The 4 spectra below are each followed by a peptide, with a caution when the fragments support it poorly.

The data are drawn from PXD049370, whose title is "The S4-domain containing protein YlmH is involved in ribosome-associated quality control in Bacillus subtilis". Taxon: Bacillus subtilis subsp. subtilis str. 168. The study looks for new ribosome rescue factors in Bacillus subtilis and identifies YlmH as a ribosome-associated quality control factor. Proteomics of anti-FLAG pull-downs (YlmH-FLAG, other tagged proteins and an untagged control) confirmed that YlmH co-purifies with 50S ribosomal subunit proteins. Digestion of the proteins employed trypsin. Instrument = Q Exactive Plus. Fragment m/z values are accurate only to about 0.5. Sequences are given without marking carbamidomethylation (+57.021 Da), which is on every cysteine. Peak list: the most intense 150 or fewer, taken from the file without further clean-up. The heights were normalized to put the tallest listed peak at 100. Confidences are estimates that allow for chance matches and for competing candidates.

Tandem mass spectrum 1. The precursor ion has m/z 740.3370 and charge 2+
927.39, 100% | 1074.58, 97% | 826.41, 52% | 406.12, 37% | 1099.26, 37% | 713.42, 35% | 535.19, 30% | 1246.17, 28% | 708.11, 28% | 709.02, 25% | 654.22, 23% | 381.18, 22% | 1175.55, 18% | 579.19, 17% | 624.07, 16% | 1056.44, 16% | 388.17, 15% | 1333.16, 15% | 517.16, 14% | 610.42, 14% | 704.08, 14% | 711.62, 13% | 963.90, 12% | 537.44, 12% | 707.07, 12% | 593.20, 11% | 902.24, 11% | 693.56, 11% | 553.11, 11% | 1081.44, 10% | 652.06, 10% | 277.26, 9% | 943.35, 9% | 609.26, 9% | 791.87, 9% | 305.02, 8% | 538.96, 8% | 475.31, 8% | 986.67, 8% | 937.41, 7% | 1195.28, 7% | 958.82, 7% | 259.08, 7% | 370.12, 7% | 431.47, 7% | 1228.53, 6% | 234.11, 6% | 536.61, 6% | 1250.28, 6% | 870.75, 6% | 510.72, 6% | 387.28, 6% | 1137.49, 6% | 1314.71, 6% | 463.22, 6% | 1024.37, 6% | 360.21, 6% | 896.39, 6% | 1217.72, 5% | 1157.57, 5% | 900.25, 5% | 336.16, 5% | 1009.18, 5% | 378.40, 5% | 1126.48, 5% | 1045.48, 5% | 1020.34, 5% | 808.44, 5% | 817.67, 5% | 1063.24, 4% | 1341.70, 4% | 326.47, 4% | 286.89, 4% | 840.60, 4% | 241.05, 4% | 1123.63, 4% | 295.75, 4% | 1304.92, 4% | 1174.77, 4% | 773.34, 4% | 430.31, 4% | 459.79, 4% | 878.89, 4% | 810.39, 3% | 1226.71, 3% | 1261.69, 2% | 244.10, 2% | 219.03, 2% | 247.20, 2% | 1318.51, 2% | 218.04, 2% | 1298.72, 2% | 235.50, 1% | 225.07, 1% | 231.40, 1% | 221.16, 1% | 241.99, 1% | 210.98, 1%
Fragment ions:
- y2 +SK, 234.11
- y3 +F, 381.18
- y5 +GV, 537.44
- y6 +S, 624.07
- y8 +SD, 826.41
- y9 +T, 927.39
- y10 +F, 1074.58
- y11 +T, 1175.55
- b2 +[Acetyl]-DF, 305.02
- b3 +T, 406.12
- b4 +F, 553.11
- b5 +T, 654.22
- b8 +SDS, 943.35
- b10 +GV, 1099.26
- y4-NH3, 463.22
- y8-H2O, 808.44
- y10-H2O, 1056.44
- y11-H2O, 1157.57
- y11-H2O++, 579.19
- b3-H2O, 388.17
- b4-H2O, 535.19
- b10-H2O, 1081.44
- b11-H2O, 1228.53
- a2, 277.26
Possible peptides:
#1 [Acetyl]-DFTFTSDSGVFSK (very likely)
Formula: C67H94N14O24; Error: +2.0 ppm; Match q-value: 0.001; Neutral mass: 1478.659 Da

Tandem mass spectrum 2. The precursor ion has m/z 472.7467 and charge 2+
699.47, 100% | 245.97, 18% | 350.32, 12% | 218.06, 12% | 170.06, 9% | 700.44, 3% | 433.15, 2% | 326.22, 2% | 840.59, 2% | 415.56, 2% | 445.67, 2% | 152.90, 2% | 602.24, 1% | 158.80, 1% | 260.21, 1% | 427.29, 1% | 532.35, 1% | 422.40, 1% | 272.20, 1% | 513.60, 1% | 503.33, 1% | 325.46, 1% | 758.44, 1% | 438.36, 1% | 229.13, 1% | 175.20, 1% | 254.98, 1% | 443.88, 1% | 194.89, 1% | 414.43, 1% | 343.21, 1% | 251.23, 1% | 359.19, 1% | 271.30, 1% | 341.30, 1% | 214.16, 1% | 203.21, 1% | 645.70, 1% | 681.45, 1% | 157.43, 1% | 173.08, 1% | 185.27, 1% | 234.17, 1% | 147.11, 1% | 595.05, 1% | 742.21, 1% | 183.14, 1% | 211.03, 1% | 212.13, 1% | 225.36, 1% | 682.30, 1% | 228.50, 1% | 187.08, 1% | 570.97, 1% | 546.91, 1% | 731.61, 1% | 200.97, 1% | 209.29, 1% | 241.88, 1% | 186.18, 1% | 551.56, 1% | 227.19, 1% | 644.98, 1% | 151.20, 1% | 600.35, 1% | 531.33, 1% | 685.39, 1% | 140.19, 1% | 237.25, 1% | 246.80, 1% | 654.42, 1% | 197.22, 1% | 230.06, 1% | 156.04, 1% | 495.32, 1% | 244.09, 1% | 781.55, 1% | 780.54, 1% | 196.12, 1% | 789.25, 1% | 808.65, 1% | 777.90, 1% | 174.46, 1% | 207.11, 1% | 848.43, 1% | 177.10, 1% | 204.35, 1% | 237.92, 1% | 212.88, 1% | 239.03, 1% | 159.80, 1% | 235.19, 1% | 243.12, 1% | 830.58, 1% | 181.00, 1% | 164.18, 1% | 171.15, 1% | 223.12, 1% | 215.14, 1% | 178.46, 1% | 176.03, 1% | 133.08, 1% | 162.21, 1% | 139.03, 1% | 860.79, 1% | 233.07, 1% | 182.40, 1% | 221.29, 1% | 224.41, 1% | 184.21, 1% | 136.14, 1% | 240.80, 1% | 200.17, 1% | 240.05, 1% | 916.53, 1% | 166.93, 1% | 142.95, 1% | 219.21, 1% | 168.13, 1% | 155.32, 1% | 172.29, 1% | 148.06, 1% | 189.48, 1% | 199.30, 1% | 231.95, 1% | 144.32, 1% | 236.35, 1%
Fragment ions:
- y6, 699.47
- y6++, 350.32
- b2 +NM, 245.97
- a2, 218.06
- y6 isotope, 700.44
Possible peptides:
#1 NMPVENIK (near certain)
Formula: C40H69N11O13S; Error: -0.9 ppm; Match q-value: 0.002; Neutral mass: 943.479 Da; Cleavage: one end was not made by the enzyme

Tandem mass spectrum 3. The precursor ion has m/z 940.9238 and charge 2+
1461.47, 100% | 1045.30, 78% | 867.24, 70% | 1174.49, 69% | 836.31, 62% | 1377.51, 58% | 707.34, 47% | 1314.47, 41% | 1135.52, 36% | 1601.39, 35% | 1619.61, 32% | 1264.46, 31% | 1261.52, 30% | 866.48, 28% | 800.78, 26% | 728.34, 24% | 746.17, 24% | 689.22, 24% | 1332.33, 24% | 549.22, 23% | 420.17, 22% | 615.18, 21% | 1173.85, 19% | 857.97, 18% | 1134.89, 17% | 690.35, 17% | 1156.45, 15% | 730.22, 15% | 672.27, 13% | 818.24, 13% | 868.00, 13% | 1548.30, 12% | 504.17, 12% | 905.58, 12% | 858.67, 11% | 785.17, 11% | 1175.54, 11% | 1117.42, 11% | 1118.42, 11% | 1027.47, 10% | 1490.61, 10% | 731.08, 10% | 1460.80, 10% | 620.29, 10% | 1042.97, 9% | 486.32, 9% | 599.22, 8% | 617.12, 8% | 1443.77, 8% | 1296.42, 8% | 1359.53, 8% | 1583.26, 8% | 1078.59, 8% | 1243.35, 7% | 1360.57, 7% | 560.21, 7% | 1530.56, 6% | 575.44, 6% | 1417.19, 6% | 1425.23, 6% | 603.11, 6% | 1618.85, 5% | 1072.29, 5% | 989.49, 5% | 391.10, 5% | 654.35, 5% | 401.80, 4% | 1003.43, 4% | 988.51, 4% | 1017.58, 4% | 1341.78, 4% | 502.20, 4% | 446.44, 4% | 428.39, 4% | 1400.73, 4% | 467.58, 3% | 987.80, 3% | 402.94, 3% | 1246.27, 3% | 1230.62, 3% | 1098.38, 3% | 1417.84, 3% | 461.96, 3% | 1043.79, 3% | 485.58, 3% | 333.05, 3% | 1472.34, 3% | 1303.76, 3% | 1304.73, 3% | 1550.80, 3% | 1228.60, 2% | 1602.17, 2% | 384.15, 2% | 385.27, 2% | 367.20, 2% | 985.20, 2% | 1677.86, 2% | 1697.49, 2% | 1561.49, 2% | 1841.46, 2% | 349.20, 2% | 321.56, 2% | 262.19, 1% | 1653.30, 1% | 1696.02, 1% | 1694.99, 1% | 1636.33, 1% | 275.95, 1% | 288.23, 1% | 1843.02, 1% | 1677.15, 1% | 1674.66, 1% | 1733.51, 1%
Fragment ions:
- y3 +ANE, 333.05
- y4 +S, 420.17
- y5 +E, 549.22
- y6 +A, 620.29
- y7 +S, 707.34
- y8 +E, 836.31
- y11 +GEI, 1135.52
- y12 +E, 1264.46
- y13 +L, 1377.51
- y14 +I, 1490.61
- b3 +[Acetyl]-GQY, 391.10
- b4 +I, 504.17
- b5 +L, 617.12
- b6 +E, 746.17
- b9 +GEI, 1045.30
- b10 +E, 1174.49
- b11 +S, 1261.52
- b12 +A, 1332.33
- b13 +E, 1461.47
- b15 +SA, 1619.61
- y6-NH3, 603.11
- y7-H2O, 689.22
- y8-H2O, 818.24
- y11-H2O, 1117.42
- y13-H2O, 1359.53
- b4-H2O, 486.32
- b5-H2O, 599.22
- b6-H2O, 728.34
- b7-H2O, 785.17
- b9-H2O, 1027.47
- b10-H2O, 1156.45
- b12-H2O, 1314.47
- b13-H2O, 1443.77
- b14-H2O, 1530.56
- b10 isotope, 1175.54
Possible peptides:
#1 [Acetyl]-GQYILEGEIESAESANE (likely)
Neutral mass: 1879.833 Da

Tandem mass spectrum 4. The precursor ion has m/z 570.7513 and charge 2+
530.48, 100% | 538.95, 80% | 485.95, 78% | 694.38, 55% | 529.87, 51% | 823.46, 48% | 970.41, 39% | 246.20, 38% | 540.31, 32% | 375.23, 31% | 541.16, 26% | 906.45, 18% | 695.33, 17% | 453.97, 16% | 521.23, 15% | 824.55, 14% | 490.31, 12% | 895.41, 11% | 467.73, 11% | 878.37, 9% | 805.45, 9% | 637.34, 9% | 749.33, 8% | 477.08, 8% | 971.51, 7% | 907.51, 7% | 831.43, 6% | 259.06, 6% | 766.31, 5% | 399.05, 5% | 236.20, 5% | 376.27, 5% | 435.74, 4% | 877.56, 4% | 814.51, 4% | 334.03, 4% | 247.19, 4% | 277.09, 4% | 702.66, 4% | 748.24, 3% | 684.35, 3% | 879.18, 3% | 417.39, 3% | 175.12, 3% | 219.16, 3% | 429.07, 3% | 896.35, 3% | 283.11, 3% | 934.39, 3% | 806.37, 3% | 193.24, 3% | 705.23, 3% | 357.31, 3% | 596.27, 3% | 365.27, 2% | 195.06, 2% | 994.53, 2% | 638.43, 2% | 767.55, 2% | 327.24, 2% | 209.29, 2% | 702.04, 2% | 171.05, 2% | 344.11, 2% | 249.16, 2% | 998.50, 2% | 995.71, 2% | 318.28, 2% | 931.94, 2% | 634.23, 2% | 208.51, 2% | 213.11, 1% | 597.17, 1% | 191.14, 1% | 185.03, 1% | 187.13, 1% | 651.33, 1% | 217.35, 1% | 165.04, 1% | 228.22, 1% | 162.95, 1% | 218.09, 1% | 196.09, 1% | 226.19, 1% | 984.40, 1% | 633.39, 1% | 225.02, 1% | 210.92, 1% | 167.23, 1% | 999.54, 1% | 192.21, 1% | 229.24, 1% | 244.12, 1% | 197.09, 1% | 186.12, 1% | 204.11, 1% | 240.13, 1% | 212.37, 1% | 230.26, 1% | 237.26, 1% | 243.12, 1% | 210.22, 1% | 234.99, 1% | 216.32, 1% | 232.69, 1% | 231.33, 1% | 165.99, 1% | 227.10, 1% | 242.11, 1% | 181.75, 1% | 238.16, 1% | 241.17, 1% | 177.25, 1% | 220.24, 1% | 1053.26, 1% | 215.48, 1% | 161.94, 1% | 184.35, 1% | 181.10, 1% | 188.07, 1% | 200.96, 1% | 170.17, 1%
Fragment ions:
- y1 +R, 175.12
- y2 +A, 246.20
- y3 +E, 375.23
- y4 +D, 490.31
- y5 +F, 637.34
- y6 +G, 694.38
- y7 +E, 823.46
- y8 +M[Oxidation], 970.41
- y8++, 485.95
- b1 +[Acetyl]-K, 171.05
- b6, 766.31
- b7 +E, 895.41
- y3-H2O, 357.31
- y7-H2O, 805.45
- b6-NH3, 749.33
- b7-NH3, 878.37
- y3 isotope, 376.27
- y5 isotope, 638.43
- y6 isotope, 695.33
- y7 isotope, 824.55
- b7-NH3 isotope, 879.18
- b7 isotope, 896.35
- y8 isotope, 971.51
Possible peptides:
#1 [Acetyl]-KM[Oxidation]EGFDEAR (very likely)
Formula: C47H73N13O18S; Error: -3.2 ppm; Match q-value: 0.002; Neutral mass: 1139.488 Da